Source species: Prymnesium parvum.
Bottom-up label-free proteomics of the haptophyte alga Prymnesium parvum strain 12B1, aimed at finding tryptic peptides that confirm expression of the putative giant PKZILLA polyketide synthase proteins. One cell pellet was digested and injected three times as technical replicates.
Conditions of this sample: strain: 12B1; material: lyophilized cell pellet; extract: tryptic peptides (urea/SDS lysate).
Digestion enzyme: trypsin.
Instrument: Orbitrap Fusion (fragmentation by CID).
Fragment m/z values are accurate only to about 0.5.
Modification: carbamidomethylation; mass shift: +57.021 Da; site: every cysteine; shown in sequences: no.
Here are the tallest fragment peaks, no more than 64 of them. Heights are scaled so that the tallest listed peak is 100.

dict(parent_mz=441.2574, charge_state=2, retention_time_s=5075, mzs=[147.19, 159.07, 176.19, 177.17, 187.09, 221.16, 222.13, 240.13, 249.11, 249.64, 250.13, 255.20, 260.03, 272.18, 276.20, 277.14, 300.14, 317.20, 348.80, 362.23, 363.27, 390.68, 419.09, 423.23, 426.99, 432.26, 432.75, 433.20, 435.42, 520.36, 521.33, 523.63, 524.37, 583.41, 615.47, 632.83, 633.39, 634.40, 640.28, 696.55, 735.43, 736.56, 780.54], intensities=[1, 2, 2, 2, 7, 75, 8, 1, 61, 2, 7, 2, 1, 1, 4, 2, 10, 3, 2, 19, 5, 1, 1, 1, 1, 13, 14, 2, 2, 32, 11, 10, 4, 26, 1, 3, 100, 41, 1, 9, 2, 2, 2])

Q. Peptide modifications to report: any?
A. Negative.

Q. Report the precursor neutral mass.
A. In daltons, 880.500, from (m/z − 1.00728) × 2.

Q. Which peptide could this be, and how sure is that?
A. TFLPYLK
Conf.: very strong

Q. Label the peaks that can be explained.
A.
y5	633.39
a2	221.16
b2	249.11
y5 isotope	634.40
y4	520.36
b3	362.23
p-H2O++	432.26
y4 isotope	521.33
b3 isotope	363.27
y5++	317.20
b6	735.43

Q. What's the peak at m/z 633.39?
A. The ion y5 gives the peak at m/z 633.39; it corresponds to the last 5 residues (LPYLK), charge 1+.

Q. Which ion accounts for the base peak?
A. m/z 633.39 is labelled y5, which refers to the last 5 residues (LPYLK), charge 1+.

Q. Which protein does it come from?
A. IPT/TIG domain-containing protein (AB1Y20_017818, A0AB34JN64), residues 3229 to 3235; it is shared, with other genes numbering 1.